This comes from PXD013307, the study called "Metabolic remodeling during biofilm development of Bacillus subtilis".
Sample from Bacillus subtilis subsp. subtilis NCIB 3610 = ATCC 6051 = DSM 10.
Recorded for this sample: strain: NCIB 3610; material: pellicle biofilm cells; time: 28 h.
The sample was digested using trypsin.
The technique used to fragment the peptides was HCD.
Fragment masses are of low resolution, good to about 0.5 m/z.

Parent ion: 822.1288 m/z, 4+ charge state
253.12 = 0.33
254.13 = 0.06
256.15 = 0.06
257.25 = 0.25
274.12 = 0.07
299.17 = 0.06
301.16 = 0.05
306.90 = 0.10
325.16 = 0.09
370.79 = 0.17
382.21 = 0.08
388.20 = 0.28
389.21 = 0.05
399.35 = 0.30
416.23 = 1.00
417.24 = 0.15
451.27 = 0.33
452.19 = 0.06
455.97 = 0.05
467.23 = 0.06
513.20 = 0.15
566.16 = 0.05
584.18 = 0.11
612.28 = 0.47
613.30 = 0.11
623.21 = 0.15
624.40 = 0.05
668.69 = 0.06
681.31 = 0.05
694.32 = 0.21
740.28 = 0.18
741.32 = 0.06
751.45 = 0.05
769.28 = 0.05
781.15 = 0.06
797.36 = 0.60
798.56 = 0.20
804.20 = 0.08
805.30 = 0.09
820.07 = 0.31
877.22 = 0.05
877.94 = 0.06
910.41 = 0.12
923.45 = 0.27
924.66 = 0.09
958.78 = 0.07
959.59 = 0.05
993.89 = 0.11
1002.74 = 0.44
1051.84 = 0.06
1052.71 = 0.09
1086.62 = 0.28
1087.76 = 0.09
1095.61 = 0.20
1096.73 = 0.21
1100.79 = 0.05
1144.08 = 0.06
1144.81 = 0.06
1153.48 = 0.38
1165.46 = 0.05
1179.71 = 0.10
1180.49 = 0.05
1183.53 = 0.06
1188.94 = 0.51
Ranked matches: no reliable match
Neutral mass: 3284.486 Da